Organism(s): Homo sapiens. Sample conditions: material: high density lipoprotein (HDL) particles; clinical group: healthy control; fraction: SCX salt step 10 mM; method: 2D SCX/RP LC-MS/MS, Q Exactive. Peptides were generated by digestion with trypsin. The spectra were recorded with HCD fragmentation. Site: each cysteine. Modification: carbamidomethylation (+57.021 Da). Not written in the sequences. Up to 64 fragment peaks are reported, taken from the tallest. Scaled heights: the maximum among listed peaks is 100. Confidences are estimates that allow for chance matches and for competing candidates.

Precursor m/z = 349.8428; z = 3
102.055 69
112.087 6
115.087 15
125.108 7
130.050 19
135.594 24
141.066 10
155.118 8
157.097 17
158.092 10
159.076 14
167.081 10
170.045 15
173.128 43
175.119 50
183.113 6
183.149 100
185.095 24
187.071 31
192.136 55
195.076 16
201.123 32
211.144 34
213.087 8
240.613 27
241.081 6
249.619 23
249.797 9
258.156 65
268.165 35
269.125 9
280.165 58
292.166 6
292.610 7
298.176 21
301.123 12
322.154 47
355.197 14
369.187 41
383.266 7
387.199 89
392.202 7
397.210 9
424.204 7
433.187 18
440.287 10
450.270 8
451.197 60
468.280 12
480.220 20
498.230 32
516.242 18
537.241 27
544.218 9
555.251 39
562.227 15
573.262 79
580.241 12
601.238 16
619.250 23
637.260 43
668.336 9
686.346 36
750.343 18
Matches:
* LSPLGEEM[Oxidation]R	confident, 99%
Modified residues: oxidation on M8
Monoisotopic mass: 1046.5066 Da
Precursor error: -0.1 ppm
Bond coverage: 7 of 8
Protein match: Apolipoprotein A-I (APOA1, P02647)
Species: Homo sapiens
Matched peaks:
- 387.199: y3-CH4SO
- 573.262: y5-CH4SO
- 102.055: immonium E
- 258.156: y2-CH4SO
- 451.197: y3
- 280.165: b3-H2O
- 175.119: y1
- 322.154: y2
- 637.260: y5
- 173.128: a2
- 686.346: y6-CH4SO
- 268.165: int PLG
- 201.123: b2
- 619.250: y5-H2O
- 298.176: b3
- 750.343: y6
- 516.242: y4-CH4SO
- 433.187: y3-H2O
- 562.227: y4-H2O
- 355.197: int SPLG
- 580.241: y4
- 468.280: b5
- 440.287: a5
- 158.092: y1-NH3
- 397.210: int PLGE
- 450.270: b5-H2O
- 392.202: y7-CH4SO(2+)
- 424.204: y7(2+)
- 112.087: immonium R-NH3
- 183.113: b2-H2O